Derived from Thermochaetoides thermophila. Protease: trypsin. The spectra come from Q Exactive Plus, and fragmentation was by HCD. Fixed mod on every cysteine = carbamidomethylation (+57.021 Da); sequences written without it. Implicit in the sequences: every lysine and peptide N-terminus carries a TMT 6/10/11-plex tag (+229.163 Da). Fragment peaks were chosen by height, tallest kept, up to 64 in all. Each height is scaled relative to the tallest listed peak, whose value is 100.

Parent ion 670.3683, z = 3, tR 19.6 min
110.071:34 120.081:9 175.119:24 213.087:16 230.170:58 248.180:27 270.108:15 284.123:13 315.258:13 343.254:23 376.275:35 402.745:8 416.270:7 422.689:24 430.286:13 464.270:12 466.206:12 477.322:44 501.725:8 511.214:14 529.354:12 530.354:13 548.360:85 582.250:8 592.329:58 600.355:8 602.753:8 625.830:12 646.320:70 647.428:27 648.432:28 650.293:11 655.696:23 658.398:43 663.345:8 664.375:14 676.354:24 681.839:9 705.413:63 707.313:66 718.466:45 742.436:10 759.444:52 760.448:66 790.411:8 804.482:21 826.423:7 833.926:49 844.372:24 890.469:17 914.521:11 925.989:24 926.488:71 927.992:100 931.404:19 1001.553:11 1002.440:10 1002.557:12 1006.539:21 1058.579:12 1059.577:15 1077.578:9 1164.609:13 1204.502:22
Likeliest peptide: ISVETPGSGPDAVATK + a sodium ion in place of a proton (+21.982 Da) (site open) (fairly high)
Protein match: rRNA 2'-O-methyltransferase fibrillarin (CTHT_0067980, G0SGY2); Organism: Chaetomium thermophilum; Observed mass: 2008.083 Da
Peak assignments: 376.28 y1 | 477.32 y2 | 548.36 y3 | 647.43 y4 | 718.47 y5 | 625.83 y11++ | 676.35 y12++ | 790.41 y14++ | 833.93 y15++ | 343.25 b1 | 430.29 b2 | 529.35 b3 | 658.40 b4 | 759.44 b5 | 530.35 y3-H2O | 315.26 a1 | 230.17 cleaved tag